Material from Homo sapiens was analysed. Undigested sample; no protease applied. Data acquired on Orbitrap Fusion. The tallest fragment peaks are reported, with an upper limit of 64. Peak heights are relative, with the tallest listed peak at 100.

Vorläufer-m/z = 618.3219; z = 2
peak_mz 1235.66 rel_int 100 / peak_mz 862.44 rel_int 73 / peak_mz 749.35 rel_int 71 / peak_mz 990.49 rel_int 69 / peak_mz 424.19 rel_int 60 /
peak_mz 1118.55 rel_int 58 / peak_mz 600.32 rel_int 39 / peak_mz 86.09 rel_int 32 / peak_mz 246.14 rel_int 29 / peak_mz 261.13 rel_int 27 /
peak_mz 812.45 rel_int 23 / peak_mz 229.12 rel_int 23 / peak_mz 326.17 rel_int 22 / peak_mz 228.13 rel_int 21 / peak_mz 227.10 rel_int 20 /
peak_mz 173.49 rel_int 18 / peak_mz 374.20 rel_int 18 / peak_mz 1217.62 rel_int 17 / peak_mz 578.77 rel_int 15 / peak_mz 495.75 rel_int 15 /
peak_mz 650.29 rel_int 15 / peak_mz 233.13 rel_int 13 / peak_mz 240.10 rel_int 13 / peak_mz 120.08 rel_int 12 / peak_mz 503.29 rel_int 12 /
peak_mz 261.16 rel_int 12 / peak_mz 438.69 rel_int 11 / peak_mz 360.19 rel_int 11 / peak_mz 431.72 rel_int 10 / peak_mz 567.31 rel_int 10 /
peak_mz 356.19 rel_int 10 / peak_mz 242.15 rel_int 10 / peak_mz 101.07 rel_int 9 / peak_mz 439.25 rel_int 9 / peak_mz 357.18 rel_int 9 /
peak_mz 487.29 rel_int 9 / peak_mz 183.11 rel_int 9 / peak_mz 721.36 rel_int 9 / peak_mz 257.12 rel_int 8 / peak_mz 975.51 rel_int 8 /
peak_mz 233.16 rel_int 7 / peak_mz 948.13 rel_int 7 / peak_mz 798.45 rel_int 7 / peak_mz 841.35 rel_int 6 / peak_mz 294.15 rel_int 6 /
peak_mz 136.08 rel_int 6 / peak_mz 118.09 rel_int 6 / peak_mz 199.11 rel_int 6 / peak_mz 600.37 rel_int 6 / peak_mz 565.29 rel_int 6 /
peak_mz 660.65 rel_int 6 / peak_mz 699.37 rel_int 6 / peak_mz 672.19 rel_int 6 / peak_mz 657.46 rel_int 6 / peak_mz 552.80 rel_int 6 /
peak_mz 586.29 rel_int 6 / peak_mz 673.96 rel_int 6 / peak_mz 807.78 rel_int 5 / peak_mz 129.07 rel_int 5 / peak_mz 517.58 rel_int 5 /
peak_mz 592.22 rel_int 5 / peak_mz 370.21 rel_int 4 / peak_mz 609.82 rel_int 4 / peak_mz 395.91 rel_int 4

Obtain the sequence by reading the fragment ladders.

Precursor m/z = 618.3219, charge = 2+, neutral mass = 1234.629 Da.

Stepping through the y ions from the C-terminus, beginning from water plus a proton (19.018):
y1 118.09: +99.07 = V
y2 246.14: +128.05 = Q
y3 374.20: +128.06 = Q
y4 487.29: +113.09 = L/I
y ion 812.45: +325.16 = a gap that this step does not resolve
y ion 975.51: +163.06 = Y
Last y ion to whole peptide (MH+): 260.13 = a gap that may be L/I + M(+15.99), or P + Y (this step gives no order)

We read the b series from the N-terminus, starting from a proton (1.007):
b2 261.13: +260.12 = a gap that may be L/I + M(+15.99), or P + Y (this step gives no order)
b3 424.19: +163.06 = Y
b5 650.29: +226.10 = a gap that may be E + P (this step gives no order)
b6 749.35: +99.06 = V
b7 862.44: +113.09 = L/I
b8 990.49: +128.05 = Q
b9 1118.55: +128.06 = Q
Going from the last b ion to the whole peptide (MH+ minus water): 99.08 = V

Together the steps give {260.12}Y{226.10}VLQQV, with each open stretch written as its mass. L is written for L/I.

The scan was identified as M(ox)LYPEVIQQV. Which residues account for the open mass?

260.12 Da is M(ox)L, whose residues add up to 260.119.
226.10 Da is PE, whose residues add up to 226.095.
Peptide mass: 1234.627 Da (calculated).

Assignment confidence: 99%
Matched peaks: {"y1": 118.09, "y2": 246.14, "y3": 374.20, "y4": 487.29, "y7": 812.45, "y8": 975.51, "b2": 261.13, "b3": 424.19, "b5": 650.29, "b6": 749.35, "b7": 862.44, "b8": 990.49, "b9": 1118.55, "y2-H2O": 228.13, "y2-NH3": 229.12, "y3-H2O": 356.19, "y3-NH3": 357.18, "b3-CH4SO": 360.19, "b5-CH4SO": 586.29, "a2": 233.13, "PE-CO internal": 199.11, "PE internal": 227.10, "IQ internal": 242.15, "QQ internal": 257.12, "PEV internal": 326.17, "IQQ internal": 370.21, "PEVI internal": 439.25, "PEVIQ internal": 567.31, "L/I immonium": 86.09, "Q immonium": 101.07, "Y immonium": 136.08}